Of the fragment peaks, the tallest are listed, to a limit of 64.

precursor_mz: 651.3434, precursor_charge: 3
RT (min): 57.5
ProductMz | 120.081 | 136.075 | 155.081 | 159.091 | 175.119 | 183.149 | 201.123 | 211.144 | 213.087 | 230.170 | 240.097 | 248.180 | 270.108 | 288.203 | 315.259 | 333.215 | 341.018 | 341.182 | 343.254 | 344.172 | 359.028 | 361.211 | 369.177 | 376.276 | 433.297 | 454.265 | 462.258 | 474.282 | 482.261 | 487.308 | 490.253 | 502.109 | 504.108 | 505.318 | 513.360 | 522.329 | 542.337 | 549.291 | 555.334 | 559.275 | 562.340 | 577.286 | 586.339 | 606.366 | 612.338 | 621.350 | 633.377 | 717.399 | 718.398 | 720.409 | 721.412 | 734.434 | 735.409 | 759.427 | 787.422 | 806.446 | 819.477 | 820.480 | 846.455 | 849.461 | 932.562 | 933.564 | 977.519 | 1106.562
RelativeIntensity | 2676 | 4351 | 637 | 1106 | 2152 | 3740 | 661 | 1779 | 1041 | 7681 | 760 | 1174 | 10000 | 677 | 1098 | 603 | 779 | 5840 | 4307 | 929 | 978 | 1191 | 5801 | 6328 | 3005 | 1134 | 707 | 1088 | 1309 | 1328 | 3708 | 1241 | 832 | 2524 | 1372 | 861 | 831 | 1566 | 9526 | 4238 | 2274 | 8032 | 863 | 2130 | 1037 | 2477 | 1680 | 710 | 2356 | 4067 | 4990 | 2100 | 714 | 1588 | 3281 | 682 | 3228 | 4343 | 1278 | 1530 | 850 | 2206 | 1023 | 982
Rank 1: [TMT6plex]-LPDYQEQDIFLWR - 0.50; else [TMT6plex]-IPDYQEQDIFLWR - 0.50
I/L variants: identical fragment masses.
Measured neutral mass: 1951.008 Da
Labelled peaks, assuming the first:
  555.334 b3
  230.170 intact tag
  136.075 immonium Y
  343.254 b1
  120.081 immonium F
  621.350 y4
  718.398 b4
  175.119 y1
  734.434 y5
  849.461 y6
  846.455 b5
  159.091 immonium W
  315.259 a1
  474.282 y3
  977.519 y7
  1106.562 y8
  344.172 y2-NH3

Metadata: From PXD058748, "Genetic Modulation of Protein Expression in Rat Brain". Material from Rattus norvegicus was analysed. Enzymatic digestion was performed using trypsin. Acquisition details: instrument Orbitrap Fusion, fragmentation HCD.